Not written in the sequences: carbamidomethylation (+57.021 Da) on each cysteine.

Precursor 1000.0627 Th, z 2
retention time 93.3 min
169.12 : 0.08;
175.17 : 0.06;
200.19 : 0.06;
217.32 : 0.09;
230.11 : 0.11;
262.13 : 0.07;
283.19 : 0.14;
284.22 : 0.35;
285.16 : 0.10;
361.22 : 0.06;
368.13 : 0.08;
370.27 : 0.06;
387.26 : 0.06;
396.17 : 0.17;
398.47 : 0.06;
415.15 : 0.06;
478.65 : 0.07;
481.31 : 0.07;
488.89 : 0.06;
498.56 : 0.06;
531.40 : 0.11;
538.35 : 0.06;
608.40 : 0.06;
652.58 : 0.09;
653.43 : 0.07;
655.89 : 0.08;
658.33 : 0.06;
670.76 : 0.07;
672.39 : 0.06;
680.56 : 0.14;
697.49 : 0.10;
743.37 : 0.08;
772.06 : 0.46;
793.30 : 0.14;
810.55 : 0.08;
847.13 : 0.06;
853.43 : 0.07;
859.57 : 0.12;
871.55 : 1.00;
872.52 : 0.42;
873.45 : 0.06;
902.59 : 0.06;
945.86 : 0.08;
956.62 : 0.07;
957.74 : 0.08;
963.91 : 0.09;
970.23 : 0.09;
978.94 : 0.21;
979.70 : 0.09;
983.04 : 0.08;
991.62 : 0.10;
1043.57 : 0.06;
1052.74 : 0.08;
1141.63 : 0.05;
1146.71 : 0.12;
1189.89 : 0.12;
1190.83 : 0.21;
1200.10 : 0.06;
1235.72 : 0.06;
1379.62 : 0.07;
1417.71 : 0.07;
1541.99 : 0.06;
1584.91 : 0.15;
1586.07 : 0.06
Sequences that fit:
#1 IGIMPANIFK(carb)PGSVGIVSR, fairly confident
Mods: carbamylation on K10 | Calculated mass: 1998.1085 Da | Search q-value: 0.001 | Protein: Succinate--CoA ligase [ADP-forming] subunit alpha (sucD, A0AAX3WME1) | Residues whose order the peaks leave open: I1-I3, P5-N7, P11-V14, G15-I16
Ions assigned:
y9	871.55
y9 iso1	872.52
b3	284.22
y15	1584.91
y15++	793.30
y11	1189.89
y5	531.40
b7	697.49
b8	810.55
b9	957.74
y2	262.13
y1	175.17
a4	387.26
b4	415.15
y15 iso1	1586.07
y3	361.22

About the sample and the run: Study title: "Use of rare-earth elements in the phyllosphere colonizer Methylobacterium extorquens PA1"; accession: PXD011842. The sample was taken from Methylorubrum extorquens PA1. Recorded for this sample: strain: PA1; material: bacterial cells. The digesting enzyme was trypsin. Instrument: Orbitrap Fusion, HCD. Fragment tolerance: 0.5 m/z.